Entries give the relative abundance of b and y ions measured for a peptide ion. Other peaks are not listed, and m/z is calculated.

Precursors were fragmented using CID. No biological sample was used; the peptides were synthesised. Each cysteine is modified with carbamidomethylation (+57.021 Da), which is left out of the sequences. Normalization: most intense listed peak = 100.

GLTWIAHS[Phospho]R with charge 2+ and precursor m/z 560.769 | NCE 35
171.113 2 b2
175.119 5 y1
272.160 12 b3
275.610 3 y4++
332.152 7 y5++
342.117 9 y2
390.214 4 b7++
425.192 16 y6++
458.240 15 b4
473.713 8 b8++
475.716 38 y7++
479.176 12 y3
532.258 100 y8++
550.213 29 y4
571.324 13 b5
642.361 12 b6
663.297 24 y5
779.420 11 b7
849.377 11 y6
946.418 6 b8
950.424 3 y7

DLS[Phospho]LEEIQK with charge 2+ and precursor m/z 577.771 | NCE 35
229.118 32 b2
259.153 11 y4++
275.171 11 y2
323.674 13 y5++
388.255 25 y3
396.117 12 b3
463.715 36 y7++
509.201 16 b4
517.298 67 y4
520.257 97 y8++
638.243 21 b5
646.341 75 y5
759.425 27 y6
767.286 16 b6
880.370 10 b7
926.423 100 y7
1008.429 23 b8

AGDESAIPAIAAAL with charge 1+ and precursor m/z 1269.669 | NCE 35
531.205 2 b6
626.387 89 y7
644.289 12 b7
739.471 6 y8
741.341 2 b8
810.508 2 y9
812.378 16 b9
897.540 3 y10
925.463 44 b10
996.500 30 b11
1026.583 1 y11
1067.537 46 b12
1138.574 100 b13

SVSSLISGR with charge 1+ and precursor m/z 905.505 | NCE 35
274.140 11 b3
319.172 36 y3
361.172 14 b4
432.257 64 y4
474.256 89 b5
545.341 93 y5
587.340 39 b6
632.373 100 y6
674.372 21 b7
719.405 64 y7
731.393 11 b8
818.473 21 y8

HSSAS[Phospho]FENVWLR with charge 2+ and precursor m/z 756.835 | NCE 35
225.098 26 b2
288.203 36 y2
312.130 8 b3
349.121 3 b6++
383.167 22 b4
408.722 7 y6++
413.642 6 b7++
470.663 15 b8++
474.282 100 y3
482.256 4 y7++
520.198 3 b9++
550.166 7 b5
565.755 13 y8++
573.351 23 y4
601.274 14 y9++
613.237 5 b10++
644.790 26 y10++
669.779 7 b11++
687.394 63 y5
688.306 59 y11++
697.234 16 b6
816.436 40 y6
826.277 19 b7
940.320 13 b8
963.505 70 y7
1039.388 34 b9
1130.503 13 y8
1201.540 14 y9
1225.467 8 b10
1288.572 58 y10
1338.551 19 b11
1375.604 11 y11

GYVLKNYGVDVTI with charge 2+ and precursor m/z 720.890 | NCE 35
221.092 2 b2
233.150 22 y2
320.160 12 b3
332.218 3 y3
433.245 9 b4
447.245 19 y4
448.237 3 b8++
546.313 7 y5
555.285 28 b10++
561.340 6 b5
603.335 16 y6
604.819 34 b11++
610.848 10 y11++
655.343 100 b12++
675.382 10 b6
692.380 10 y12++
766.398 5 y7
838.446 24 b7
880.441 9 y8
895.467 10 b8
994.536 88 b9
1008.536 14 y9
1109.563 23 b10
1121.620 13 y10
1208.631 63 b11
1309.679 1 b12

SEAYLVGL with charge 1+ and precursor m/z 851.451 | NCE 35
288.192 4 y3
401.276 5 y4
451.182 4 b4
564.266 32 b5
635.376 17 y6
663.335 100 b6
720.356 25 b7

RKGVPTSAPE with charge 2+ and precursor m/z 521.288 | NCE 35
245.113 62 y2
285.203 10 b2
316.150 3 y3
399.235 10 b8++
441.293 16 b4
447.761 6 b9++
504.230 2 y5
538.346 1 b5
601.283 11 y6
639.394 3 b6
726.426 5 b7
757.373 56 y8
797.463 100 b8

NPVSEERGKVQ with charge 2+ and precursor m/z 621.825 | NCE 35
212.103 6 b2
246.145 18 y2
294.185 21 y5++
311.171 24 b3
358.706 8 y6++
374.240 4 y3
398.203 5 b4
406.698 4 b7++
423.227 11 y7++
431.261 8 y4
435.209 2 b8++
466.743 7 y8++
499.257 27 b9++
516.278 26 y9++
527.246 11 b5
548.791 100 b10++
564.804 86 y10++
587.362 18 y5
656.289 6 b6
716.405 21 y6
812.390 8 b7
845.448 15 y7
869.411 7 b8
932.480 64 y8
997.506 39 b9
1031.548 7 y9
1096.575 29 b10

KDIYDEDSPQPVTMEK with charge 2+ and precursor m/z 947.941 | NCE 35
276.155 1 y2
357.213 7 b3
407.196 13 y3
508.244 32 y4
508.758 9 y9++
520.277 9 b4
607.312 5 y5
630.792 1 y11++
635.304 35 b5
694.322 1 b12++
704.365 87 y6
744.846 2 b13++
764.346 15 b6
769.838 1 y13++
810.367 1 b14++
826.380 1 y14++
832.423 5 y7
874.888 8 b15++
879.373 78 b7
883.893 12 y15++
929.476 73 y8
966.405 20 b8
1016.508 100 y9
1063.458 5 b9
1131.535 39 y10
1191.516 63 b10
1260.578 52 y11
1288.569 1 b11
1375.605 33 y12
1387.638 36 b12
1488.685 12 b13
1538.668 22 y13
1619.726 8 b14
1651.752 11 y14
1748.768 7 b15
1766.779 12 y15

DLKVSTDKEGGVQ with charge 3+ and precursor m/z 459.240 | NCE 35
147.076 16 y1
229.118 6 b2
246.145 1 y2
357.213 3 b3
360.188 1 y4
366.680 2 y7++
380.198 3 b7++
417.204 2 y8++
444.245 3 b8++
489.230 2 y5
508.767 3 b9++
537.277 3 b10++
543.314 5 b5
565.788 13 b11++
574.301 23 y11++
615.322 100 b12++
617.325 4 y6
644.361 3 b6
732.352 3 y7
759.388 5 b7

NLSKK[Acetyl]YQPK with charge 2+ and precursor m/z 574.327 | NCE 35
228.134 21 b2
244.166 40 y2
315.166 7 b3
372.224 6 y3
417.248 9 y6++
443.261 5 b4
460.764 94 y7++
517.306 32 y8++
535.287 33 y4
613.367 12 b5
705.393 61 y5
776.430 16 b6
833.488 36 y6
904.489 63 b7
920.520 100 y7
1001.541 2 b8